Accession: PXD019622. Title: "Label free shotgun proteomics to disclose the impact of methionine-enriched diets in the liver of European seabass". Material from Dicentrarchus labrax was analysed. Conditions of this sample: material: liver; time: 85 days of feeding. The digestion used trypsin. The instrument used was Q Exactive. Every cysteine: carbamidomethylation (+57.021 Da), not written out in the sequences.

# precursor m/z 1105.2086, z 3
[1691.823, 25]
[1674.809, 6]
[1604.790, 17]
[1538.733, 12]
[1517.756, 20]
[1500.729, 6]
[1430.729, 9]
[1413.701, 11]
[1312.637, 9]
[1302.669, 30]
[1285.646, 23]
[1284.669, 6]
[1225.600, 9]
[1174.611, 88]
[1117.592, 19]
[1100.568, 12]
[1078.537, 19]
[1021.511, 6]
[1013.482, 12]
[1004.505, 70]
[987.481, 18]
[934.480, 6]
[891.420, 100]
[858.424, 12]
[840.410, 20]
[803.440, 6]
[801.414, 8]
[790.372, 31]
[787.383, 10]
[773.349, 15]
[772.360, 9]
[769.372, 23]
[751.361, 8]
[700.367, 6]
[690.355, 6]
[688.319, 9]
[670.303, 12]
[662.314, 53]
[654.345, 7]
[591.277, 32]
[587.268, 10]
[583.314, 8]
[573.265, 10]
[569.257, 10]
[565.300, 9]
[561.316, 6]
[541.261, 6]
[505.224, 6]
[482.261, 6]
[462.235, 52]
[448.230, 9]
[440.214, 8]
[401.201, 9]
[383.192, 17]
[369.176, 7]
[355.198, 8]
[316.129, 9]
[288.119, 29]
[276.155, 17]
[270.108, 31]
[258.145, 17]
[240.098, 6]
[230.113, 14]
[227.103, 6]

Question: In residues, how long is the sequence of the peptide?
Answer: Peptide length = 31 residues.

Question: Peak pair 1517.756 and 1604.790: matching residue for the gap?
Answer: Here the gap is 87.034, a match for serine (S) with its residue mass of 87.032.

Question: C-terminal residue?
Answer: Lysine (K)

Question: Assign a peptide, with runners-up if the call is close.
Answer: GETLGETVAFLSSTTQSSSQQGLLTQAEWEK, probability 99%

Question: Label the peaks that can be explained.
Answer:
230.113  int(TQ)
258.145  y2-18
270.108  b3-18
276.155  y2
288.119  b3
316.129  int(EW)
383.192  b4-18
401.201  b4
440.214  b5-18
462.235  y3
569.257  b6-18
573.265  y4-18
587.268  b6
591.277  y4
662.314  y5
670.303  b7-18
688.319  b7
769.372  b8-18
772.360  y6-18
773.349  y6-17
787.383  b8
790.372  y6
840.410  b9-18
858.424  b9
891.420  y7
987.481  b10-18
1004.505  y8
1100.568  b11-18
1117.592  y9
1174.611  y10
1284.669  y11-18
1285.646  y11-17
1302.669  y11
1413.701  y12-17
1430.729  y12
1500.729  y13-17
1517.756  y13
1604.790  y14
1674.809  y15-17
1691.823  y15

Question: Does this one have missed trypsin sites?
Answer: No, none.

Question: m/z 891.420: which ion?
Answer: It is y7 at m/z 891.420: the last 7 residues (TQAEWEK), charge 1+.

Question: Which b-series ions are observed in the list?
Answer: b3, b4, b6, b7, b8 and b9.

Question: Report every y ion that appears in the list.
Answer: y2, y3, y4, y5, y6, y7, y8, y9, y10, y11, y12, y13, y14 and y15.